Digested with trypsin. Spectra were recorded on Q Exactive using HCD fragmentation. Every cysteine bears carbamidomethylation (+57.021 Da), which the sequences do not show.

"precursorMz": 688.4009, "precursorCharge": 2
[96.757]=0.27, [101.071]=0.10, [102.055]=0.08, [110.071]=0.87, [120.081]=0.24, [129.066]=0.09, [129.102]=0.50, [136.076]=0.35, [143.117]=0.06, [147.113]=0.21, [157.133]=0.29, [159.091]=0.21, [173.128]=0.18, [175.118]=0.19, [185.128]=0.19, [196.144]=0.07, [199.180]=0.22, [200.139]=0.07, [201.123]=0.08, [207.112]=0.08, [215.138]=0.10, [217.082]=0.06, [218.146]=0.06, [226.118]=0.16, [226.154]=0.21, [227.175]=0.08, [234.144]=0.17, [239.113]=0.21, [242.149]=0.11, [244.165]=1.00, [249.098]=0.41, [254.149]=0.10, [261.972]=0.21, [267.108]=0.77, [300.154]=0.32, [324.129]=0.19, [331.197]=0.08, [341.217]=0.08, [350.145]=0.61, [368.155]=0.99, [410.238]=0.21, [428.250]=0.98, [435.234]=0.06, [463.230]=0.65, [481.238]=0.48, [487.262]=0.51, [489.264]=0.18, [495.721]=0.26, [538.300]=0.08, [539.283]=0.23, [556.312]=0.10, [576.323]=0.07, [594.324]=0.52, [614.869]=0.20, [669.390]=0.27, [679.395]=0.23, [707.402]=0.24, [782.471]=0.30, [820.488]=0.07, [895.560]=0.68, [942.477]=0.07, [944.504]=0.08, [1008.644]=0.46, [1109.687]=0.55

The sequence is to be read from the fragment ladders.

At charge 2+, a precursor m/z of 688.4009 gives a neutral mass of 1374.787 Da.

y series read C-terminus first; origin at water plus a proton (19.018):
y1 147.113: +128.095 = K
y2 244.165: +97.052 = P
y3 331.197: +87.032 = S
y4 428.250: +97.053 = P
y5 556.312: +128.062 = Q
y6 669.390: +113.078 = L/I
y7 782.471: +113.081 = L/I
y8 895.560: +113.089 = L/I
y9 1008.644: +113.084 = L/I
y10 1109.687: +101.043 = T
Spacing between the final y ion and MH+: 266.11 = a gap that may be E + H (this step gives no order)

The b series goes from the N-terminus, and its starting value is a proton (1.007):
b2 267.108: +266.101 = a gap that may be E + H (this step gives no order)
b3 368.155: +101.047 = T
b4 481.238: +113.083 = L/I
b5 594.324: +113.086 = L/I
b6 707.402: +113.078 = L/I
b7 820.488: +113.086 = L/I

So far the sequence reads <266.101>TLLLLQPSPK, with masses in place of the unread parts. Leu and Ile weigh the same, so both are written L.

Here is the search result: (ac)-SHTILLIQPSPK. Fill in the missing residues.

Gap 266.101 -> (ac)-SH (266.102)
Its calculated mass is 1374.787 Da, and the precursor gives 1374.787.

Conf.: near certain
Matched peaks:
mz,ion
101.071,Q immonium
102.055,a1
110.071,H immonium
129.102,y1-H2O
147.113,y1
199.180,internal-IL-CO
215.138,internal-TI
226.118,internal-QP
226.154,y2-H2O
227.175,internal-IL
239.113,a2
242.149,internal-IQ
244.165,y2
249.098,b2-H2O
267.108,b2
331.197,y3
350.145,b3-H2O
368.155,b3
410.238,y4-H2O
428.250,y4
463.230,b4-H2O
481.238,b4
538.300,y5-H2O
539.283,y5-NH3
556.312,y5
594.324,b5
614.869,y11-H2O++
669.390,y6
679.395,prec-H2O++
707.402,b6
782.471,y7
820.488,b7
895.560,y8
1008.644,y9
1109.687,y10